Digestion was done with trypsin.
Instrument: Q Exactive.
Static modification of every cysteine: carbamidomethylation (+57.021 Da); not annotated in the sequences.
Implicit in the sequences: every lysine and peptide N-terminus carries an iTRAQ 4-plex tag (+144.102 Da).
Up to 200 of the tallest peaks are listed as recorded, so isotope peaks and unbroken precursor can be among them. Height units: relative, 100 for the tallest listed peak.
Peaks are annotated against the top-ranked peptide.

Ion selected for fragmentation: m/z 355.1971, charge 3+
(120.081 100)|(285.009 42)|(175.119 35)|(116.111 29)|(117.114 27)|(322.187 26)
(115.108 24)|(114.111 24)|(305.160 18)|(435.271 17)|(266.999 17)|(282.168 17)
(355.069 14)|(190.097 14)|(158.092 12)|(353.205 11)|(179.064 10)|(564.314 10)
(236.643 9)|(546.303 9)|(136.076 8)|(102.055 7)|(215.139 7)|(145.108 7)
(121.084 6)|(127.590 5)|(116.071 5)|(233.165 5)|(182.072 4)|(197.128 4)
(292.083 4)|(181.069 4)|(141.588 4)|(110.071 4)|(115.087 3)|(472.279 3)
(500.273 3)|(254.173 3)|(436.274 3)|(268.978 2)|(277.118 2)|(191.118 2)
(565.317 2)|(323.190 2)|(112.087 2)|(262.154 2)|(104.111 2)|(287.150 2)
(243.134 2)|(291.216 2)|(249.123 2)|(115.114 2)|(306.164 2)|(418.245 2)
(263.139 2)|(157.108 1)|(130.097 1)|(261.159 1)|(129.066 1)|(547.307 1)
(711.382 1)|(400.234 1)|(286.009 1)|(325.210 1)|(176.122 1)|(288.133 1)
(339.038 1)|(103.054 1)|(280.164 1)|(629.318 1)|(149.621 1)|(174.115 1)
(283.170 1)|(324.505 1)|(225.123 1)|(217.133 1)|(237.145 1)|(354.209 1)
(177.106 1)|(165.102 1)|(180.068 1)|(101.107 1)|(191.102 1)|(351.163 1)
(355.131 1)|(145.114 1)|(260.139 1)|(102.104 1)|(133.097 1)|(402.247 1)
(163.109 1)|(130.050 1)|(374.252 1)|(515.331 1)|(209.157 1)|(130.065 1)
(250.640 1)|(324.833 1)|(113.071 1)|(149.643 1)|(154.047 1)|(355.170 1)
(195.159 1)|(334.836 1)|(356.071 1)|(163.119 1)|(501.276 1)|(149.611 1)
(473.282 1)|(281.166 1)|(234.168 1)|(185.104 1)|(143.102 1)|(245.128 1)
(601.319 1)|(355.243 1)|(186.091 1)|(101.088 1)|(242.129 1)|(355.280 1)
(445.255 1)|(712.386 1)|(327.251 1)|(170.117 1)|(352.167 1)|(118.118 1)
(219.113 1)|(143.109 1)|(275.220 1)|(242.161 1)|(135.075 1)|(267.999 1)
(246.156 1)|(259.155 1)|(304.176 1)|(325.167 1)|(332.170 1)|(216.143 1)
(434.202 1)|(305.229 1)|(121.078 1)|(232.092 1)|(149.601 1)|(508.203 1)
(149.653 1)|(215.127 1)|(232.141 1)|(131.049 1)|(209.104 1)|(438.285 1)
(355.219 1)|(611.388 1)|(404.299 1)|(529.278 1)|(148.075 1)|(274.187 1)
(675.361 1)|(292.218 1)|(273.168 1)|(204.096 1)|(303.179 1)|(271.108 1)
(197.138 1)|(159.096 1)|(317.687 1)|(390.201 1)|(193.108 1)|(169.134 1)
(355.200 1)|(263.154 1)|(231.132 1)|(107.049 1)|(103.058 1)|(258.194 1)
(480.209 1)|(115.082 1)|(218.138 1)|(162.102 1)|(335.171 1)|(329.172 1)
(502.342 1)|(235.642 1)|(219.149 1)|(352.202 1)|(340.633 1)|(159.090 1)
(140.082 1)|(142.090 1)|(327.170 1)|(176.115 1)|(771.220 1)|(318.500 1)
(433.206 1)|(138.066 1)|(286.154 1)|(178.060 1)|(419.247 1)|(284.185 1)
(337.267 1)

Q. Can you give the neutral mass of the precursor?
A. The neutral mass is 1062.569 Da, from (m/z − 1.00728) × 3.

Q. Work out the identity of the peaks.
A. 175.119 is y1 +R | 322.187 is y2 +F | 435.271 is y3 +I | 564.314 is y4 +E | 711.382 is y5 +F | 282.168 is b1 +H | 141.588 is b1++ | 353.205 is b2 +A | 177.106 is b2++ | 500.273 is b3 +F | 250.640 is b3++ | 629.318 is b4 +E | 157.108 is y1-H2O | 158.092 is y1-NH3 | 304.176 is y2-H2O | 305.160 is y2-NH3 | 418.245 is y3-NH3 | 546.303 is y4-H2O | 254.173 is a1 | 325.210 is a2 | 472.279 is a3 | 601.319 is a4 | 355.200 is p+++ | 191.118 is internal-AF-CO | 215.139 is internal-EI-CO | 219.113 is internal-AF | 225.123 is internal-EI-H2O | 233.165 is internal-IF-CO | 243.134 is internal-EI | 249.123 is internal-FE-CO | 261.159 is internal-IF | 277.118 is internal-FE | 390.201 is internal-FEI | 102.055 is Imm-E | 110.071 is Imm-H | 112.087 is Imm-R-NH3 | 120.081 is Imm-F | 145.108 is whole tag | 114.111 is reporter | 115.108 is reporter | 115.114 is reporter | 116.111 is reporter | 117.114 is reporter | 103.058 is Imm-E isotope | 118.118 is reporter isotope | 121.084 is Imm-F isotope | 142.090 is b1++ isotope | 159.096 is y1-NH3 isotope | 176.122 is y1 isotope | 216.143 is internal-EI-CO isotope | 234.168 is internal-IF-CO isotope | 283.170 is b1 isotope | 306.164 is y2-NH3 isotope | 323.190 is y2 isotope | 354.209 is b2 isotope | 419.247 is y3-NH3 isotope | 436.274 is y3 isotope | 473.282 is a3 isotope | 501.276 is b3 isotope | 547.307 is y4-H2O isotope | 565.317 is y4 isotope | 712.386 is y5 isotope

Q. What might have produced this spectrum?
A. HAFEIFR (high)

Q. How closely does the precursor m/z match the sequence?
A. A theoretical m/z of 355.1984 puts the error at -3.5 ppm.

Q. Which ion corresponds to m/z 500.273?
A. The peak at m/z 500.273 belongs to b3, i.e. the first 3 residues (HAF), charge 1+.

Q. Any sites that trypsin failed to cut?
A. No.

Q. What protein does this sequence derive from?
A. Cullin-3 (Cul3, Q9JLV5), residues 530 to 536 (not unique: other genes encoding it, 1).